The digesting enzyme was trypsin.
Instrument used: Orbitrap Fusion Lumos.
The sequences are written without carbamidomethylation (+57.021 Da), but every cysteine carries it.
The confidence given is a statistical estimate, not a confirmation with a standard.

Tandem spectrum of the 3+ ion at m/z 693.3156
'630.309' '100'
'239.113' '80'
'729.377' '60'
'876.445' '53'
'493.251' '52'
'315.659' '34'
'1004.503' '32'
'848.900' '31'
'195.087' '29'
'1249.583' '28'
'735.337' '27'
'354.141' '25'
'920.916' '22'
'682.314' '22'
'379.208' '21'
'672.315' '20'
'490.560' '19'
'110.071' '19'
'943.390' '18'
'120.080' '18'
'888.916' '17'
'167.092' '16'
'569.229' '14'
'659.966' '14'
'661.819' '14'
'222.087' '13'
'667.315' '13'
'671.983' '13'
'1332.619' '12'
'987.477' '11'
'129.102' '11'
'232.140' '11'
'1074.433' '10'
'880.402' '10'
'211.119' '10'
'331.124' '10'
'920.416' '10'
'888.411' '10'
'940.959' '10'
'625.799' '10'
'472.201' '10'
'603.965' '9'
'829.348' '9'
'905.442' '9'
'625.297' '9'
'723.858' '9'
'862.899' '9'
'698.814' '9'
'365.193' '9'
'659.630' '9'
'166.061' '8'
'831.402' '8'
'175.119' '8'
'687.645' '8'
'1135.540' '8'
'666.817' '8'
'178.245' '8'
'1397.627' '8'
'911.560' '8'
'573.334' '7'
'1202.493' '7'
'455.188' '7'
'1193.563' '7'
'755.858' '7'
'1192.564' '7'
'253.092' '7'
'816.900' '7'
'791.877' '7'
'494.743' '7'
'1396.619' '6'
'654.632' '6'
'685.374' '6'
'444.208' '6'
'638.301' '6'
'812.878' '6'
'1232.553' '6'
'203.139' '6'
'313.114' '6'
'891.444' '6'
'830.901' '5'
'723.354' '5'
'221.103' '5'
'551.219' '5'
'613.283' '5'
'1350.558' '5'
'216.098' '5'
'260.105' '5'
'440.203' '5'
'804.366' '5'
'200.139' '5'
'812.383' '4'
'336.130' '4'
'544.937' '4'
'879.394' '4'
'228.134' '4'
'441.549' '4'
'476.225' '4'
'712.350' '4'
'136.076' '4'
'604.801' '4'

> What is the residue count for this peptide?
Peptide length = 18 residues.

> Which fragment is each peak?
630.309	y5
239.113	b2
729.377	y6
876.445	y7
493.251	y4
315.659	y5(2+)
1004.503	y8
1249.583	y11
354.141	b3
682.314	b6
379.208	y3
672.315	parent-CH4SO(3+) M+1
110.071	immonium H
943.390	b9
120.080	immonium F
888.916	y16-CH4SO(2+) M+1
569.229	b5
659.966	y17(3+) M+1
667.315	y12-CH4SO(2+) M+1
671.983	parent-CH4SO(3+)
1332.619	y12-CH4SO
987.477	y8-NH3
232.140	y2
1074.433	b10
211.119	a2
331.124	int. DTN
920.416	y16(2+)
888.411	y16-CH4SO(2+)
625.799	y11(2+) M+1
472.201	b9(2+)
829.348	b7
625.297	y11(2+)
862.899	y15(2+)
698.814	y12(2+)
365.193	y6(2+)
659.630	y17(3+)
831.402	y15-CH4SO(2+) M+1
175.119	y1
687.645	parent-NH3(3+)
1135.540	y9
666.817	y12-CH4SO(2+)
1397.627	y12 M+1
1202.493	b11
455.188	b4
1193.563	y10 M+1
1192.564	y10
253.092	int. HD
1396.619	y12
444.208	int. DTNL
812.878	y14(2+) M+1
1232.553	y11-NH3
313.114	int. DTN-H2O
830.901	y15-CH4SO(2+)
221.103	b2-H2O
551.219	b5-H2O
613.283	y5-NH3
216.098	int. TN
260.105	int. MQ
200.139	int. NL-CO
812.383	y14(2+)
336.130	b3-H2O
879.394	b9-CH4SO
228.134	int. NL
476.225	y4-NH3
712.350	y6-NH3

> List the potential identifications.
THDTNLM(ox)GGMQFVHNFGR [99%]